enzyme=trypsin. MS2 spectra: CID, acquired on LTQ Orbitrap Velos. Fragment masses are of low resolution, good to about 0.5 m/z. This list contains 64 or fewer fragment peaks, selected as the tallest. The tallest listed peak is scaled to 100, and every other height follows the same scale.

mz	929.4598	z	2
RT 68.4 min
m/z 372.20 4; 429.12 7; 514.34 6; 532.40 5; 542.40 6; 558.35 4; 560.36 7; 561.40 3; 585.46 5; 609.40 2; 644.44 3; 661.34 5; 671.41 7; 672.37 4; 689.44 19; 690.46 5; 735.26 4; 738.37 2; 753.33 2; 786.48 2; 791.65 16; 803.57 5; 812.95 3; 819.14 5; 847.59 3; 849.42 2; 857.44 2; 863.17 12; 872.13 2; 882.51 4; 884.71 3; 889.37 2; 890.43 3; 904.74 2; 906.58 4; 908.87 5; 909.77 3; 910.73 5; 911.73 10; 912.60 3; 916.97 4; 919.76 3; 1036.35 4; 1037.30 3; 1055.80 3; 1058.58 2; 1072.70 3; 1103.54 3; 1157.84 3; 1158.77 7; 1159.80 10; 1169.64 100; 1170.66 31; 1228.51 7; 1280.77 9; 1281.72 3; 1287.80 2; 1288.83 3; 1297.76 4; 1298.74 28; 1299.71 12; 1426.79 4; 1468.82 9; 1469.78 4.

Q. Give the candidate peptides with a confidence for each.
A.
1. EFLGIEPPGDLEEGKLD: confident

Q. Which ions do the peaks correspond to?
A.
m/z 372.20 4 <b3-H2O>; 429.12 7 <?>; 514.34 6 <?>; 532.40 5 <a5>; 542.40 6 <b5-H2O>; 558.35 4 <?>; 560.36 7 <b5>; 561.40 3 <y5>; 585.46 5 <y11 2+>; 609.40 2 <?>; 644.44 3 <?>; 661.34 5 <a6>; 671.41 7 <b6-H2O>; 672.37 4 <?>; 689.44 19 <b6>; 690.46 5 <?>; 735.26 4 <?>; 738.37 2 <?>; 753.33 2 <?>; 786.48 2 <?>; 791.65 16 <y15 2+>; 803.57 5 <y7>; 812.95 3 <?>; 819.14 5 <?>; 847.59 3 <?>; 849.42 2 <?>; 857.44 2 <?>; 863.17 12 <b16 2+>; 872.13 2 <?>; 882.51 4 <?>; 884.71 3 <?>; 889.37 2 <?>; 890.43 3 <?>; 904.74 2 <?>; 906.58 4 <?>; 908.87 5 <?>; 909.77 3 <?>; 910.73 5 <?>; 911.73 10 <?>; 912.60 3 <?>; 916.97 4 <?>; 919.76 3 <?>; 1036.35 4 <?>; 1037.30 3 <?>; 1055.80 3 <?>; 1058.58 2 <?>; 1072.70 3 <y10>; 1103.54 3 <?>; 1157.84 3 <?>; 1158.77 7 <?>; 1159.80 10 <?>; 1169.64 100 <y11>; 1170.66 31 <y11 isotope>; 1228.51 7 <?>; 1280.77 9 <y12-H2O>; 1281.72 3 <?>; 1287.80 2 <?>; 1288.83 3 <?>; 1297.76 4 <b12>; 1298.74 28 <y12>; 1299.71 12 <y12 isotope>; 1426.79 4 <b13>; 1468.82 9 <y14>; 1469.78 4 <y14 isotope>.